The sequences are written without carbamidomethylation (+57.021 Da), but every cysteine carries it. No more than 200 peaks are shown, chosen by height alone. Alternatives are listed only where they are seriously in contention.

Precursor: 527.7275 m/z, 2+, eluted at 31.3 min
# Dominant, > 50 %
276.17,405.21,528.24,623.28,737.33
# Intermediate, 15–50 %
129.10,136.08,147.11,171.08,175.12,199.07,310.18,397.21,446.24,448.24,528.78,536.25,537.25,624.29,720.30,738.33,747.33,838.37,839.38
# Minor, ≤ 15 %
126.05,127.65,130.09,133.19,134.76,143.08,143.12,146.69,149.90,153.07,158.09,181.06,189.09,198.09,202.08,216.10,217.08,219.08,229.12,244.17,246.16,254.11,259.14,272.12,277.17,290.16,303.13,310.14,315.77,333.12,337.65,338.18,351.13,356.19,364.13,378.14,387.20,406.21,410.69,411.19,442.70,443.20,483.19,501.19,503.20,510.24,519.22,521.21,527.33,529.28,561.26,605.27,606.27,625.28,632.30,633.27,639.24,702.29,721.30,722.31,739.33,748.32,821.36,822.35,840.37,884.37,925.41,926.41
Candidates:
#1 ESTNSMETR, 99%
Molecular formula: C39H67N13O19S
Error: +0.7 ppm
Intensity explained: 52%
Taxon: Homo sapiens
Labelled peaks: 158.09 is y1-NH3; 175.12 is y1; 189.09 is a2; 198.09 is int TN-H2O; 199.07 is b2-H2O; 202.08 is int NS; 216.10 is int TN; 217.08 is b2; 219.08 is int SM; 259.14 is y2-NH3; 276.17 is y2; 277.17 is y2 iso1; 303.13 is int STN; 387.20 is y3-H2O; 405.21 is y3; 406.21 is y3 iso1; 410.69 is y7-H2O++; 501.19 is b5-H2O; 519.22 is precursor-NH3++; 536.25 is y4; 537.25 is y4 iso1; 605.27 is y5-H2O; 623.28 is y5; 624.29 is y5 iso1; 720.30 is y6-NH3; 721.30 is y6-NH3 iso1; 722.31 is y6-NH3 iso2; 737.33 is y6; 738.33 is y6 iso1; 739.33 is y6 iso2; 838.37 is y7; 839.38 is y7 iso1; 925.41 is y8; 926.41 is y8 iso1

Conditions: Species sampled: Homo sapiens. Recorded for this sample: strain: HEK293T; material: cells; genotype: 3x-FLAG-viperin overexpression; treatment: anti-FLAG pull-down; extract: anti-FLAG immunoprecipitation. The digestion used trypsin. MS instrument: Orbitrap Fusion | fragmentation: HCD.